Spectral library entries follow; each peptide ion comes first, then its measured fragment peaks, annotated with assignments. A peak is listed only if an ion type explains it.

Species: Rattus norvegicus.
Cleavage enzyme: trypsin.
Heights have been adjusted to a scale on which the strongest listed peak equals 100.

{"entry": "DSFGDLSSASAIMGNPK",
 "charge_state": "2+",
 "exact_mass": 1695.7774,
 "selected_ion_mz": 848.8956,
 "mz_array": [120.0808, 129.1021, 147.1127, 175.0712, 185.0555, 201.1233, 203.0659, 205.0970, 207.1125, 226.1547, 235.1075, 244.1653, 272.1597, 317.1446, 320.1237, 332.1235, 341.1815, 358.2080, 398.2030, 407.1557, 415.2291, 504.1723, 522.1830, 529.2429, 546.2698, 659.3535, 730.3908, 817.4223, 888.4580, 975.4924, 1062.5222, 1347.6503],
 "intensity_array": [100, 5, 5, 7, 4, 5, 8, 6, 9, 6, 5, 30, 4, 4, 28, 12, 7, 8, 5, 8, 15, 5, 5, 5, 18, 6, 5, 10, 6, 10, 18, 3],
 "ion": ["F immonium", "y1-H2O", "y1", "a2", "b2-H2O", "internal LS", "b2", "internal FG", "internal SF-CO", "y2-H2O", "internal SF", "y2", "internal SAI", "internal SASA", "internal FGD", "b3-H2O", "y3-NH3", "y3", "y4-NH3", "b4", "y4", "b5-H2O", "b5", "y5-NH3", "y5", "y6", "y7", "y8", "y9", "y10", "y11", "y14"]}
Probability correct: 0.99

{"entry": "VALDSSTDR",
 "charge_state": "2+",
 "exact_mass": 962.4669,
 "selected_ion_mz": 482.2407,
 "mz_array": [112.0871, 143.1177, 157.1332, 158.0922, 171.1124, 175.1187, 185.1281, 201.1232, 229.1178, 273.1188, 478.2257, 547.2457, 565.2565, 662.2739, 680.2830, 793.3663, 864.4036],
 "intensity_array": [9, 86, 24, 15, 74, 100, 11, 14, 16, 13, 15, 7, 91, 12, 90, 63, 36],
 "ion": ["R-NH3 immonium", "a2", "internal AL-CO", "y1-NH3", "b2", "y1", "internal AL", "internal LD-CO", "internal LD", "y2-NH3", "y4", "y5-H2O", "y5", "y6-H2O", "y6", "y7", "y8"]}
Probability correct: 0.99

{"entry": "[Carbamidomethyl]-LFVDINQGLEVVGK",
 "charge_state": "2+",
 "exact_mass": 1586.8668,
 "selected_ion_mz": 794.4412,
 "mz_array": [101.0712, 102.0554, 120.0809, 129.1022, 130.0862, 143.1178, 147.1125, 171.1125, 187.1074, 204.1343, 215.1021, 243.1082, 290.1859, 300.1541, 303.2022, 318.1808, 402.2704, 531.3132, 532.2750, 701.4160, 943.5149, 1171.6210, 1270.6965],
 "intensity_array": [4, 3, 32, 10, 5, 100, 6, 3, 4, 13, 2, 3, 60, 4, 8, 24, 5, 4, 7, 4, 4, 4, 3],
 "ion": ["Q immonium", "E immonium", "F immonium", "y1-H2O", "y1-NH3", "a1", "y1", "b1", "y2-NH3", "y2", "internal VD", "internal NQ", "a2", "internal GLE", "y3", "b2", "y4", "y5", "b4", "y7", "y9", "y11", "y12"]}
Probability correct: 0.90

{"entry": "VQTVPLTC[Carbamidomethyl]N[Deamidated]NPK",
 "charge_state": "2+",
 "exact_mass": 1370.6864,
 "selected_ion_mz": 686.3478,
 "mz_array": [101.0710, 129.1020, 130.0860, 147.1124, 183.1487, 200.1388, 211.1071, 211.1436, 212.1022, 226.1543, 228.1336, 230.1128, 244.1648, 262.0846, 311.1703, 312.1543, 312.1911, 329.1808, 341.1809, 358.2072, 390.1065, 410.2387, 473.2336, 491.1544, 587.2471, 633.2636, 701.2896, 734.3116, 944.4471],
 "intensity_array": [11, 28, 14, 24, 19, 12, 33, 16, 25, 14, 91, 8, 43, 8, 100, 9, 13, 44, 8, 44, 12, 9, 19, 8, 12, 11, 19, 15, 49],
 "ion": ["Q immonium", "y1-H2O", "y1-NH3", "y1", "internal PL-CO", "a2", "b2-NH3", "internal PL", "internal NP", "y2-H2O", "b2", "internal QT", "y2", "internal TC[Carbamidomethyl]", "b3-H2O", "b3-NH3", "internal PLT", "b3", "y3-NH3", "y3", "internal C[Carbamidomethyl]N[Deamidated]N", "b4-H2O", "y4", "internal TC[Carbamidomethyl]N[Deamidated]N", "internal PLTC[Carbamidomethyl]N[Deamidated]", "y5", "internal PLTC[Carbamidomethyl]N[Deamidated]N", "y6", "y8"]}
Probability correct: 0.95